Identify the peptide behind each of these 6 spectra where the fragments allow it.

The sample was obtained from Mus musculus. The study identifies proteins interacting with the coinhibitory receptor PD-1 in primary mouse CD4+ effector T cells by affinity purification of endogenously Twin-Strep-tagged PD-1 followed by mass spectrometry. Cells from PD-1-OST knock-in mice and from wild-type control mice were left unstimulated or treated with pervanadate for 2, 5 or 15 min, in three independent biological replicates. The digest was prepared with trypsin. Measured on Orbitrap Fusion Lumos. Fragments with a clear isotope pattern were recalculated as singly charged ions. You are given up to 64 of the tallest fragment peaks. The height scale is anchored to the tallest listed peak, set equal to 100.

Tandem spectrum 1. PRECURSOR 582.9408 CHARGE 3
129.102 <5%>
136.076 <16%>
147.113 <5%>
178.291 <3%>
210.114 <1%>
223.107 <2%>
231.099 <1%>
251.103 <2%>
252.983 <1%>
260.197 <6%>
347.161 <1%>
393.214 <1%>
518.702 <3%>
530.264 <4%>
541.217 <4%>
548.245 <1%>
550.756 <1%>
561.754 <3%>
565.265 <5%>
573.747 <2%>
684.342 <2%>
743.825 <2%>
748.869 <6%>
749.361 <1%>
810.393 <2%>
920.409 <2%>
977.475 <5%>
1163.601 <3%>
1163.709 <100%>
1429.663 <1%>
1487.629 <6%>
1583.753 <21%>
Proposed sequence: YSEK(cam)EDKYEEEIK - 0.45 or YSEKEDK(cam)YEEEIK - 0.15 or YSEKE(cam)DKYEEEIK - 0.05 or YSEKED(cam)KYEEEIK - 0.05
The peaks do not settle the modification site.
Neutral mass: 1745.801 Da
Fragment assignments (best match): y12 1583.75; Y immonium 136.08; y2 260.20; y11 2+ 748.87; b11 1487.63; y1 147.11; b4 565.27; y1-H2O 129.10; b2 251.10; a2 223.11; y10 2+ 684.34; y6 810.39; b7-NH3 920.41; b4-NH3 548.25; b8 2+ 550.76

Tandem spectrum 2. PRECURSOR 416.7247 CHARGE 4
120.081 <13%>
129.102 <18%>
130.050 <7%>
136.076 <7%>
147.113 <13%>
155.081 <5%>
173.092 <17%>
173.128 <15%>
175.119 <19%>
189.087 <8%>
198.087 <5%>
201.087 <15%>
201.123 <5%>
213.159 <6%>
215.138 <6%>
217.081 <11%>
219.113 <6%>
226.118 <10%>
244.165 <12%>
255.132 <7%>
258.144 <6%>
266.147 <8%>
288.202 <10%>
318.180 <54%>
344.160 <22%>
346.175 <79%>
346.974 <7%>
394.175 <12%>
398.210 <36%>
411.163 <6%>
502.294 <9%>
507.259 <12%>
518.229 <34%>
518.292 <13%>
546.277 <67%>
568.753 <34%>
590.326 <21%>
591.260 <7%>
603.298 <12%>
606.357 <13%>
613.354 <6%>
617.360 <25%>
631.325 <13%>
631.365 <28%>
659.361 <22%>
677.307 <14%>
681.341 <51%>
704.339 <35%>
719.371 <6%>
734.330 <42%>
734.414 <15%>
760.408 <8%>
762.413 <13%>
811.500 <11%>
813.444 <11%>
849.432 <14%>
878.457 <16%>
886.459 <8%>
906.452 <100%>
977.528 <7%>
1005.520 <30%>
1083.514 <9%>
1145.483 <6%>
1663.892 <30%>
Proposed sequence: (cam)-RASHTAPQVLFSHR - 0.25 or RASH(cam)TAPQVLFSHR - 0.10
The peaks do not settle the modification site.
Neutral mass: 1662.870 Da
Fragment assignments (best match): b8 906.45; y4 546.28; b6 681.34; b9 1005.52; y5 659.36; y1 175.12; a8 878.46; F immonium 120.08; a9 977.53; b4 2+ 255.13

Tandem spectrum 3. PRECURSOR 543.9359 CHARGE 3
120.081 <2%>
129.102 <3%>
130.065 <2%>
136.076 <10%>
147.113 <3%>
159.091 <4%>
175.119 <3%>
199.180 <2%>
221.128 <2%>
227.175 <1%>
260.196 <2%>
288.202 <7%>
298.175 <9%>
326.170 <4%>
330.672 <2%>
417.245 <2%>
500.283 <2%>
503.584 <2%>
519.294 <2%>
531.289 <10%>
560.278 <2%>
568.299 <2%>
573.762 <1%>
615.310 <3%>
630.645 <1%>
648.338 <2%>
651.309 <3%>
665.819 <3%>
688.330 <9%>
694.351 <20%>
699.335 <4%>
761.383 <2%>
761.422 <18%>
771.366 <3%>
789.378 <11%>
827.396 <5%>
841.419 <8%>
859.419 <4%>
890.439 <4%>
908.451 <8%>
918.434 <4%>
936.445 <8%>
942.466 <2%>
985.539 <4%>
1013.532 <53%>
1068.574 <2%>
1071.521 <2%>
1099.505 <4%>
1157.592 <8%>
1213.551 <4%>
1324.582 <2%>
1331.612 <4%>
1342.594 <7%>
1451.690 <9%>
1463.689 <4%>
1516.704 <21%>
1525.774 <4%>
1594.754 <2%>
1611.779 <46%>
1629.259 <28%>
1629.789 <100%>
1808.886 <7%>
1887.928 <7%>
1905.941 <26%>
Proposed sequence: (cam)-QREAERQEEELR - 0.35
Neutral mass: 1628.786 Da
Fragment assignments: precursor 1629.79; b10 1342.59; y2 288.20; b9 1213.55; y1 175.12; y3 417.25; b10-H2O 1324.58; y7-NH3 942.47

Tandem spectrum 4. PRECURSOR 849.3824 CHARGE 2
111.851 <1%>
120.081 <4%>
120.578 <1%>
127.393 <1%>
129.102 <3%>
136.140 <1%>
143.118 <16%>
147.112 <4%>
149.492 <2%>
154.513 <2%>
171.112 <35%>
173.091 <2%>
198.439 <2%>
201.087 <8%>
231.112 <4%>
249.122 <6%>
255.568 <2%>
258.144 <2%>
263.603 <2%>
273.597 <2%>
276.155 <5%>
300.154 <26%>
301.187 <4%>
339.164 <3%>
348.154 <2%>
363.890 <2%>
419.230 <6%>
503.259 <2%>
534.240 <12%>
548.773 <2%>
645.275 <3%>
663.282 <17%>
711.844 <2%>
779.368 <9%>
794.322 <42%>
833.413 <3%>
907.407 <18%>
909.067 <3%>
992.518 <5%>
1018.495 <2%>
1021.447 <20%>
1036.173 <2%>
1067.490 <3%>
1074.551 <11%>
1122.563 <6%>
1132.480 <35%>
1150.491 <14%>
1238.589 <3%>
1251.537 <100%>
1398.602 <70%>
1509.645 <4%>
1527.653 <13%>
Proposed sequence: VAEFTT(fo)NLMEEEEK - 0.90
Modified residues: formylation on T6 | Calculated monoisotopic mass: 1696.7502 Da | Intensity explained: 85% | Neutral mass: 1696.750 Da | Residues the ladder does not order: V1-A2
Fragment assignments: y10 1251.54; y11 1398.60; y6 794.32; y9-H2O 1132.48; b2 171.11; b3 300.15; y8 1021.45; y7 907.41; y5 663.28; a2 143.12; y9 1150.49; y12 1527.65; y4 534.24; AE internal 201.09; FT internal 249.12; y2 276.16; F immonium 120.08; y12-H2O 1509.65; FT-H2O internal 231.11; y1 147.11; y5-H2O 645.28; y1-H2O 129.10; y2-H2O 258.14; AEF internal 348.15; AE-CO internal 173.09

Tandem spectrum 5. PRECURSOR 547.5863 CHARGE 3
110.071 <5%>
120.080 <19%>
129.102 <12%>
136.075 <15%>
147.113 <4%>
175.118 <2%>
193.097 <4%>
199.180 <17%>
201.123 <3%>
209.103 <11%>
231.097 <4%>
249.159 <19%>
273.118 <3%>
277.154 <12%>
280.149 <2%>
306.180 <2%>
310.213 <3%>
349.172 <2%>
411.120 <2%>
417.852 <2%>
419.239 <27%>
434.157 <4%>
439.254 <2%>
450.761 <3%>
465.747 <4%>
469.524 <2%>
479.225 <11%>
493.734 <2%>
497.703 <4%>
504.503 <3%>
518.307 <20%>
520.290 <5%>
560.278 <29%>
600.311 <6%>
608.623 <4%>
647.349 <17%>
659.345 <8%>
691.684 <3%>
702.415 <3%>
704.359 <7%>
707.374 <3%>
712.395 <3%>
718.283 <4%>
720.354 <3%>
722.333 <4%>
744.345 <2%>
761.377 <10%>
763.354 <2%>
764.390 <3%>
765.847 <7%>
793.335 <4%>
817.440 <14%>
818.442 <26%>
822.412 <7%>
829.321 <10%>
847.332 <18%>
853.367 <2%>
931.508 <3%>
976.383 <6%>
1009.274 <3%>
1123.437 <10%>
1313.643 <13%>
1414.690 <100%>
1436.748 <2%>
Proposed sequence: HAPLVEFEEEE(-h2o)SDK - 0.25 or HAPLVEFEEE(-h2o)ESDK - 0.25 or HAPLVEFEE(-h2o)EESDK - 0.25 or HAPLVEFE(-h2o)EEESDK - 0.10
The peaks do not settle the modification site.
Neutral mass: 1639.737 Da
Fragment assignments (best match): b4 419.24; b5 518.31; F immonium 120.08; y7 847.33; b6 647.35; y1-H2O 129.10; b2 209.10; y7-H2O 829.32; y9 1123.44; y8-H2O 976.38; H immonium 110.07; y8 2+ 497.70; y1 147.11; y6 718.28; PLV internal 310.21; y3 349.17; PLVE internal 439.25

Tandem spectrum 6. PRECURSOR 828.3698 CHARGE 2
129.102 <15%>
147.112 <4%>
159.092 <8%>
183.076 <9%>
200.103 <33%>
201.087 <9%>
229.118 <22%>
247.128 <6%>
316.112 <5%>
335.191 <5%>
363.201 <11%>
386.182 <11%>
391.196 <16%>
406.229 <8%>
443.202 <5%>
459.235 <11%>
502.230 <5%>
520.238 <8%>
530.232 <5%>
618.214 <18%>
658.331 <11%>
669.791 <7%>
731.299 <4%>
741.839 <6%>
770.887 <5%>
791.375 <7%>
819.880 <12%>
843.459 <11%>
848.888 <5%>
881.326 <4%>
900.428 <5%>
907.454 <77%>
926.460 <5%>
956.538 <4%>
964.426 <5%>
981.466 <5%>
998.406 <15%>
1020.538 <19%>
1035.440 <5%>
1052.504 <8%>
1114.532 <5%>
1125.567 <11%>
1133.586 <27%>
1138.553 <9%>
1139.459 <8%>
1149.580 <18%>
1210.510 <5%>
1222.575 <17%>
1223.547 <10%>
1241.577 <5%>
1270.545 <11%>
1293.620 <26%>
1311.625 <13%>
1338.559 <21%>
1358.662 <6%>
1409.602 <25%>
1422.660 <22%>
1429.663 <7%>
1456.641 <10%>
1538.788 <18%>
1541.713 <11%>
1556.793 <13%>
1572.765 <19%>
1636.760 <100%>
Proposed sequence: AQWGSKPS(ph)TSLDAEV - 0.35 or AQWGSKPST(ph)SLDAEV - 0.35 or AQWGSKPSTS(ph)LDAEV - 0.30
The peaks do not settle the modification site.
Neutral mass: 1654.725 Da
Fragment assignments (best match): b2 200.10; b13 1409.60; y2-H2O 229.12; b12 1338.56; y9 998.41; b13-H3PO4 1311.63; b6 658.33; WGSK internal 459.24; b3 386.18; y12 1270.55; b11-H3PO4 1125.57; y13 1456.64; b11 1223.55; b2-NH3 183.08; W immonium 159.09; b12 2+ 669.79; y13-H3PO4 1358.66; y2 247.13; y9-H3PO4 900.43; b5 530.23; b4 443.20; DAE internal 316.11